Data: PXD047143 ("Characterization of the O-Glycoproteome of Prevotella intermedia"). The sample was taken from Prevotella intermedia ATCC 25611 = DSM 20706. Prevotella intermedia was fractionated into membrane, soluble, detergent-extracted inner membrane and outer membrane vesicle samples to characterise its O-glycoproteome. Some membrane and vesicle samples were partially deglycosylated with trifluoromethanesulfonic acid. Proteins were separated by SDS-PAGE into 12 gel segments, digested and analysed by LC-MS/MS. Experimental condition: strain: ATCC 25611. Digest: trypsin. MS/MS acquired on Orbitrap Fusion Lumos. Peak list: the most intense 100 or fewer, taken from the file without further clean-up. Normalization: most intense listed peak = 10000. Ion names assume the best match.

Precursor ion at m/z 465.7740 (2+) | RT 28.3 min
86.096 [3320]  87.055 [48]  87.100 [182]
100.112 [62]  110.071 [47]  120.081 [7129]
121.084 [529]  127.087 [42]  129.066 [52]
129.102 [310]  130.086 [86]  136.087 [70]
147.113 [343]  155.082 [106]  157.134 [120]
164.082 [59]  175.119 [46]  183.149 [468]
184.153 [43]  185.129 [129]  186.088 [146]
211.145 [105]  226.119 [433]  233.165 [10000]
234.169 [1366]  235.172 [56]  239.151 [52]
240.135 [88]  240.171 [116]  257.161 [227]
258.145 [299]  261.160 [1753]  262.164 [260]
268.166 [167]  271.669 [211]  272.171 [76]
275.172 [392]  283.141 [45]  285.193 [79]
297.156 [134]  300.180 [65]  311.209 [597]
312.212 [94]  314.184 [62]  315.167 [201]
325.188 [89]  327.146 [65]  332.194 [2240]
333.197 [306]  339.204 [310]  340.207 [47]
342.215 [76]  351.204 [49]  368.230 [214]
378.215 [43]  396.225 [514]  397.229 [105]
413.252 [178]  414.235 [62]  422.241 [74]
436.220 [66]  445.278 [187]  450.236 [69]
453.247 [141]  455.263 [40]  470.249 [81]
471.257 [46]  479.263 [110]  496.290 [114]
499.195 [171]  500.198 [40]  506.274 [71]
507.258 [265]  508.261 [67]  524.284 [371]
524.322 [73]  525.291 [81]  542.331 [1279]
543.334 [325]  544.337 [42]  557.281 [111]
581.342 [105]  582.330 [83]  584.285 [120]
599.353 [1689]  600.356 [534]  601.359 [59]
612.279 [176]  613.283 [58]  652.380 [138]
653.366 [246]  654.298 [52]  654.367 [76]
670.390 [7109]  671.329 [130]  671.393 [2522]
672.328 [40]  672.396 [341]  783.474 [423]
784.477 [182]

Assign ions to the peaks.
147.113 y1, 275.172 y2, 445.278 y4, 542.331 y5, 271.669 y5²⁺, 300.180 y6²⁺, 670.390 y7, 783.474 y8, 261.160 b2, 332.194 b3, 599.353 b6, 129.102 y1-H2O, 130.086 y1-NH3, 257.161 y2-H2O, 258.145 y2-NH3, 315.167 y3-NH3, 582.330 y6-NH3, 653.366 y7-NH3, 314.184 b3-H2O, 581.342 b6-H2O, 233.165 a2, 127.087 internal-GP-CO, 129.066 internal-AG, 155.082 internal-GP, 157.134 internal-IA-CO, 183.149 internal-PI-CO, 185.129 internal-IA, 186.088 internal-GQ, 211.145 internal-PI, 226.119 internal-AGP, 268.166 internal-GPI, 325.188 internal-GPIG, 339.204 internal-IAGP, 396.225 internal-PIGQ, 86.096 L/I immonium, 120.081 F immonium, 87.100 L/I immonium+i, 121.084 F immonium+i, 184.153 internal-PI-CO+i, 234.169 a2+i, 235.172 a2+2i, 262.164 b2+i, 272.171 y5²⁺+i, 333.197 b3+i, 340.207 internal-IAGP+i, 397.229 internal-PIGQ+i, 543.334 y5+i, 544.337 y5+2i, 600.356 b6+i, 601.359 b6+2i, 654.367 y7-NH3+i, 671.393 y7+i, 672.396 y7+2i, 784.477 y8+i

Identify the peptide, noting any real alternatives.
FIAGPIGQK (0.99)

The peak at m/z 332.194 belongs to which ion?
The identity of the m/z 332.194 peak is b3: the first 3 residues (FIA), charge 1+.